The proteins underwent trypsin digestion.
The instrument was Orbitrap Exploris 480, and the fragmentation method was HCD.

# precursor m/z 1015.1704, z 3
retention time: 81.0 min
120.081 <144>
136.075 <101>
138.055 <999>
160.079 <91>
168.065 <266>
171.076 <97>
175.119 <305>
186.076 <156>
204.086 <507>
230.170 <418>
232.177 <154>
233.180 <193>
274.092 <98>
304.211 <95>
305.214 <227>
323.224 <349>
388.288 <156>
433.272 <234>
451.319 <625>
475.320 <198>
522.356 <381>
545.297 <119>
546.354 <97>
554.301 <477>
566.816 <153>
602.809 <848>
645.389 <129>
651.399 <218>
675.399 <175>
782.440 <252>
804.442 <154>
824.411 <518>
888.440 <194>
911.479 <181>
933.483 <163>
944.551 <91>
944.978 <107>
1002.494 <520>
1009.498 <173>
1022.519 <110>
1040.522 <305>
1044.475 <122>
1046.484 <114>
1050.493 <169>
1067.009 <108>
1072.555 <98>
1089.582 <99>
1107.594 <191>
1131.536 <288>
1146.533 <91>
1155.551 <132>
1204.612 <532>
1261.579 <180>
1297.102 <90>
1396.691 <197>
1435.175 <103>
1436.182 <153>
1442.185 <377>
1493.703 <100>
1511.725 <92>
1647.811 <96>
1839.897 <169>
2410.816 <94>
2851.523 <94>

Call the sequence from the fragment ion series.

Precursor record: m/z 1015.1704 | charge 3+ | neutral mass 3042.489 Da.

For the y series, read from the C-terminus and start from water plus a proton (19.018):
y1 451.319: +432.301 = K(+304.21)
y2 522.356: +71.037 = A
y3 651.399: +129.043 = E
y4 782.440: +131.041 = M
y5 911.479: +129.039 = E
y6 1040.522: +129.043 = E
y7 1155.551: +115.029 = D
y9 1396.691: +241.140 = tentatively L/I + Q, order unknown
y10 1511.725: +115.034 = D
y ion 1839.897: +328.172 = a gap that this step does not resolve
How far from the last y ion to MH+? 1203.60 = a gap that this step does not resolve

The b ions, taken from the N-terminus, build up from a proton (1.007):
b1 433.272: +432.265 = Q with the terminal +304.21
b2 546.354: +113.082 = L/I
b3 675.399: +129.045 = E
b4 804.442: +129.043 = E
b5 933.483: +129.041 = E
b6 1089.582: +156.099 = R
b7 1204.612: +115.030 = perhaps D
b ion 1647.811: +443.199 = a gap that this step does not resolve

What the steps support is (+304.21)-QLEEER{115.030}{328.172}D{241.140}DEEMEAK(+304.21); they leave the rest open. Leu and Ile weigh the same, so both are written L.

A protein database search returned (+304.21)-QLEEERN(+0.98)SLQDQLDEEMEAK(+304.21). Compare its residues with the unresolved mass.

- N(+0.98): calculated 115.027, observed 115.030
- SLQ: calculated 328.175, observed 328.172
- QL: calculated 241.143, observed 241.140
Peptide mass: 3042.495 Da (calculated).

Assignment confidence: 99%
Interpreted peaks:
451.319	y1
522.356	y2
651.399	y3
782.440	y4
911.479	y5
1040.522	y6
1155.551	y7
1396.691	y9
1511.725	y10
1839.897	y13
433.272	b1
546.354	b2
675.399	b3
804.442	b4
933.483	b5
1089.582	b6
545.297	b6++
1204.612	b7
602.809	b7++
1647.811	b11
824.411	b11++
888.440	b12++
944.978	b13++
1002.494	b14++
1067.009	b15++
1131.536	b16++
1261.579	b18++
1297.102	b19++
1022.519	y6-H2O
1493.703	y10-H2O
1072.555	b6-NH3
1009.498	precursor-NH3+++
305.214	intact tag